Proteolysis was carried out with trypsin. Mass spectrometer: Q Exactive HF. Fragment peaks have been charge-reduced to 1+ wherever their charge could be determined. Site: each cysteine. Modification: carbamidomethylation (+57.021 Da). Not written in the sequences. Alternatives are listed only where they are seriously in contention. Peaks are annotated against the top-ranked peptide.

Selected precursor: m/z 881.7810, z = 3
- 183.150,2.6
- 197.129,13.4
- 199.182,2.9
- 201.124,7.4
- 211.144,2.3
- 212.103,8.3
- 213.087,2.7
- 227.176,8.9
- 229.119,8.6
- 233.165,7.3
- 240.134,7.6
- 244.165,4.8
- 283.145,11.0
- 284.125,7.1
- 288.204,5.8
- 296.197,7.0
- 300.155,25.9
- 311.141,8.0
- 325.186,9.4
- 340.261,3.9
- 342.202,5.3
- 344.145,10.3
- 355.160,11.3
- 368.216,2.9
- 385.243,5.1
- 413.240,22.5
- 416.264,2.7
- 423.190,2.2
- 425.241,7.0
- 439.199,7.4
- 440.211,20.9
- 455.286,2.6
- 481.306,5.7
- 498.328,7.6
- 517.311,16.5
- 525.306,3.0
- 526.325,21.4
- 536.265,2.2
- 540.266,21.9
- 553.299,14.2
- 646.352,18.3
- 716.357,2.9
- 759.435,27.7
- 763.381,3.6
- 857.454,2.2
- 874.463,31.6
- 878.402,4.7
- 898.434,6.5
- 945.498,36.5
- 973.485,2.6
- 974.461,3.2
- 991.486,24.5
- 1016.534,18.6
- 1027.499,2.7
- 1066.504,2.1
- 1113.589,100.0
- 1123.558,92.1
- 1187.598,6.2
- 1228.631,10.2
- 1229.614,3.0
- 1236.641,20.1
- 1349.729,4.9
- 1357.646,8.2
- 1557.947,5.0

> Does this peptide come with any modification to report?
No, none to report.

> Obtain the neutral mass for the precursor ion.
Neutral mass = 3 × (m/z − 1.00728) = 2642.321 Da.

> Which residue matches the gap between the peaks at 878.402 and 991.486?
The difference is 113.084, which corresponds to leucine or isoleucine (L/I), residue mass 113.084.

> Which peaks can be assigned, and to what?
mz,ion
288.204,y2
416.264,y3
517.311,y4
646.352,y5
759.435,y6
874.463,y7
945.498,y8
1016.534,y9
1113.589,y10
1228.631,y11
1357.646,y12
311.141,b2
439.199,b3
763.381,b6
878.402,b7
991.486,b8
1187.598,b10
973.485,b8-H2O
974.461,b8-NH3
283.145,a2
183.150,LP-CO internal
197.129,PV internal
201.124,LD-CO internal
211.144,LP internal
212.103,PN internal
213.087,DP internal
229.119,LD internal
240.134,PAA internal
284.125,DPA internal
296.197,PVV internal
300.155,ADL internal
325.186,PNL internal
342.202,LDL internal
344.145,VED internal
355.160,DPAA internal
425.241,DLPV internal
440.211,PNLD internal
540.266,PVVED internal
553.299,PNLDL internal

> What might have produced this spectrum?
YFQPNLDLPVVEDPAADLETQLR
Match probability: 0.99

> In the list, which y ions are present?
y2, y3, y4, y5, y6, y7, y8, y9, y10, y11 and y12.

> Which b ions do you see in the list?
b2, b3, b6, b7, b8 and b10.

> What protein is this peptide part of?
Ubiquitin carboxyl-terminal hydrolase (BJF96_g969, A0A2J8DHF7), residues 329 to 351.